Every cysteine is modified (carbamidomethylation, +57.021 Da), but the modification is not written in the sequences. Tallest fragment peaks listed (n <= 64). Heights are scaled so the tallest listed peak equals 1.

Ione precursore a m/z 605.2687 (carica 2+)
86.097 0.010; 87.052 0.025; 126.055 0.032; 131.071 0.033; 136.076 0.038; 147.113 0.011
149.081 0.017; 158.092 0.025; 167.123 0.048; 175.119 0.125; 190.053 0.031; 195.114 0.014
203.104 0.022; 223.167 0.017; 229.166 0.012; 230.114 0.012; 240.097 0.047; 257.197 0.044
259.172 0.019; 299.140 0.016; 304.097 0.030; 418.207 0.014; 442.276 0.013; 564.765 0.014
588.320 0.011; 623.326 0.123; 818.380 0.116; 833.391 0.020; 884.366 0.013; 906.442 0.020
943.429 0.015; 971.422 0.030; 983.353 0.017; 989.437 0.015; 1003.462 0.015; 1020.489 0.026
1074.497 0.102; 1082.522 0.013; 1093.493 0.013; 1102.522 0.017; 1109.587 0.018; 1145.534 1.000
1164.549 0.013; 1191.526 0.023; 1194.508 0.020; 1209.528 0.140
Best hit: [+42.0106]-M[+15.9949]NAPDRYER (0.99)
Modified residues: acetylation on the N-terminus and oxidation on M1 | Elemental formula: C49H76N16O18S | Monoisotopic mass: 1208.5244 Da | Precursor error: -1.3 ppm | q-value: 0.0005 | Measured neutral mass: 1208.523 Da
Ion assignments:
136.076 → Y immonium
158.092 → y1-NH3
175.119 → y1
190.053 → b1
240.097 → b2-CH4SO
304.097 → b2
418.207 → y6^2+
623.326 → y4
818.380 → y6-NH3
906.442 → y7
971.422 → b8-CH4SO
1003.462 → y8-NH3
1020.489 → y8
1209.528 → precursor

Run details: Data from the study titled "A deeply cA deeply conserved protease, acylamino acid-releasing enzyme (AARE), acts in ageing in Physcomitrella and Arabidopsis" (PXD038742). Experimental condition: organism: Physcomitrella patens. Peptides were produced with trypsin as the protease. Source instrument: Q Exactive.